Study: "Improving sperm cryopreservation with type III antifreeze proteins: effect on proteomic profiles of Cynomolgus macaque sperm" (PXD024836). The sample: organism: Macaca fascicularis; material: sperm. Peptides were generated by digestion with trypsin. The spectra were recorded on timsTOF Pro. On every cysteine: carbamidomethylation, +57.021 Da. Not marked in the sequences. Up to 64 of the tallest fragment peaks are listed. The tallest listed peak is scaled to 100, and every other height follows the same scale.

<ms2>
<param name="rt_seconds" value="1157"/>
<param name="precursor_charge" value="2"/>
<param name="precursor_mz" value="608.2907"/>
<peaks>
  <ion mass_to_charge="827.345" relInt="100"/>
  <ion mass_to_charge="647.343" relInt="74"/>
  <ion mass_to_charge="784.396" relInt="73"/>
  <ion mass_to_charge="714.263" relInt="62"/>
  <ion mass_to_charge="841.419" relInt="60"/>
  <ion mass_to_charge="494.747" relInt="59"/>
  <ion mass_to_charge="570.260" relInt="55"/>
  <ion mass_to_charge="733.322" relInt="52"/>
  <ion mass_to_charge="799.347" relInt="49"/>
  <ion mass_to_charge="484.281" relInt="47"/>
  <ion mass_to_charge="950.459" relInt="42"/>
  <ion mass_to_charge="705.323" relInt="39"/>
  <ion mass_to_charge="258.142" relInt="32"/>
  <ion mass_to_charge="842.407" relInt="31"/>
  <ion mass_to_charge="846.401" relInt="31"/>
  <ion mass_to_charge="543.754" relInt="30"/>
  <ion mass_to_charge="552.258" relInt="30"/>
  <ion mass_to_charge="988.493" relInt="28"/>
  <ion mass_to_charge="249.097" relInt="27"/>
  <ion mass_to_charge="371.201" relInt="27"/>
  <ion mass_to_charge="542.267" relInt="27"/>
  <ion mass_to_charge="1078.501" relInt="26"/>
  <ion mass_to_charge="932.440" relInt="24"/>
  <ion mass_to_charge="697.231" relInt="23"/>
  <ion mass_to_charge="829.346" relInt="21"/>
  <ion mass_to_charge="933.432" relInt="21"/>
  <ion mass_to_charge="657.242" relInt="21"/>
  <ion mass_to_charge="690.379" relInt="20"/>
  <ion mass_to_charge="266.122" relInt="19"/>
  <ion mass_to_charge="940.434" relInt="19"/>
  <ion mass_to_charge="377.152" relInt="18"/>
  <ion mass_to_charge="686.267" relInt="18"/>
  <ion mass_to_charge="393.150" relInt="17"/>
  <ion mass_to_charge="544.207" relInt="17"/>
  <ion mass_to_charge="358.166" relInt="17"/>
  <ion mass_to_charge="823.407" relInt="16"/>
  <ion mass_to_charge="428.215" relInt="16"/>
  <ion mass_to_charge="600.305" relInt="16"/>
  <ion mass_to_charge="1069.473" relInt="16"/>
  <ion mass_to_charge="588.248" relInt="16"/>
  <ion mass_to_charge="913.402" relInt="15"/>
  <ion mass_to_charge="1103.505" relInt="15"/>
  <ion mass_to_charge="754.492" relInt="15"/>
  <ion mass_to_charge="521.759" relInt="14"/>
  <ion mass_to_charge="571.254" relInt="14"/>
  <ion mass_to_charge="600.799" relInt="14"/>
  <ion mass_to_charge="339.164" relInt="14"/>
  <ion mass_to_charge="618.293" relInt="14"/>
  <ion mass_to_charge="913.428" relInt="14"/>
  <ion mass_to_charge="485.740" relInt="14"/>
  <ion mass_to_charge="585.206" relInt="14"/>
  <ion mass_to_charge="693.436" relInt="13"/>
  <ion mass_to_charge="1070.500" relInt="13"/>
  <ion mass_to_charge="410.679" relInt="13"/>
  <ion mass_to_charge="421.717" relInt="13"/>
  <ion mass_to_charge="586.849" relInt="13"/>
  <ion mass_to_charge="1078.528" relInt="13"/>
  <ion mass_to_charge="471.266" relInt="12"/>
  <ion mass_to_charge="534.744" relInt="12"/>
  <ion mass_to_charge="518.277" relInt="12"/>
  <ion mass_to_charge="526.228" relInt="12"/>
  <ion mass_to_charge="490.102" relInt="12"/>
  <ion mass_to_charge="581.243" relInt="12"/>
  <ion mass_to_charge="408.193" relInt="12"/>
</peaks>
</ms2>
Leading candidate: HQEMMGLIEK
Conf.: 99%
Modifications: none
Theoretical neutral mass: 1214.5788 Da
Share of listed intensity explained: 32%
Cleavages seen: 8 of 9
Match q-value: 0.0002
Observed mass: 1214.567 Da
Order taken from the database: E3-M4
Fragment ions:
mz,ion
827.345,b7
714.263,b6
799.347,a7
950.459,y8
258.142,y2-H2O
249.097,b2-NH3
932.440,y8-H2O
697.231,b6-NH3
933.432,y8-NH3
657.242,b5
690.379,y6
266.122,b2
940.434,b8
377.152,b3-H2O
686.267,a6
1069.473,b9
1078.528,y9
526.228,b9-H2O 2+